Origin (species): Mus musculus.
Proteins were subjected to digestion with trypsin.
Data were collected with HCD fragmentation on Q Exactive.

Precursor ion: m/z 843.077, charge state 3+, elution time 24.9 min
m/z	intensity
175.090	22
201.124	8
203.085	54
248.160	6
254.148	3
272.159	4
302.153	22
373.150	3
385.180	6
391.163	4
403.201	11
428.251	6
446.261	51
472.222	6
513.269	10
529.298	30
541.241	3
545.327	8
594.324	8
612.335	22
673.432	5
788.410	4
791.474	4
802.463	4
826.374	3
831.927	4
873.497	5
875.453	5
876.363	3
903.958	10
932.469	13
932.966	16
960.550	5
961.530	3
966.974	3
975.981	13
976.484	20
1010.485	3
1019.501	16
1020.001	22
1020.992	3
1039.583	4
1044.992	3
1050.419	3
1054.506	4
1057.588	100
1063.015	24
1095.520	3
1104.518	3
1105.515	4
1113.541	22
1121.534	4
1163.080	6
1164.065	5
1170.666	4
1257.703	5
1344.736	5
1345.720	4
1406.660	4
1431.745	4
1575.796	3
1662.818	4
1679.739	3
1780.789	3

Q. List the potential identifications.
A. MAVTSSSGGSSGSSSSIPSAEKVPTTK (99%)

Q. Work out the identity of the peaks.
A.
ion	m/z
y10	1057.588
b2	203.085
y4	446.261
y10++	529.298
y23++	1063.015
y22++ iso1	1020.001
y24++	1113.541
b3	302.153
a2	175.090
internal PSAEKV	612.335
y21++ iso1	976.484
y20++ iso1	932.966
y22++	1019.501
y21++	975.981
y20++	932.469
b4	403.201
internal PSAEK	513.269
y19++	903.958
internal VT	201.124
y5	545.327
y2	248.160
y25++	1163.080
b5-H2O	472.222
y4-H2O	428.251
y12	1257.703
y18++	875.453
y6	673.432
y13	1344.736
y8	873.497
internal AVT	272.159
y17++	831.927
y11	1170.666
y23-NH3++	1054.506
y16++	788.410
y7	802.463
y10-H2O	1039.583
internal AVT-H2O	254.148
y21-H2O++	966.974
y22-H2O++	1010.485

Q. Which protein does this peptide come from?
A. Myosin phosphatase Rho-interacting protein (Mprip, P97434), residues 175 to 201; the same sequence is also encoded elsewhere (other genes: 1).

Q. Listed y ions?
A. y2, y4, y5, y6, y7, y8, y10, y11, y12, y13, y16, y17, y18, y19, y20, y21, y22, y23, y24 and y25.

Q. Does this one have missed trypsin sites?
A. 1 in total, after K22.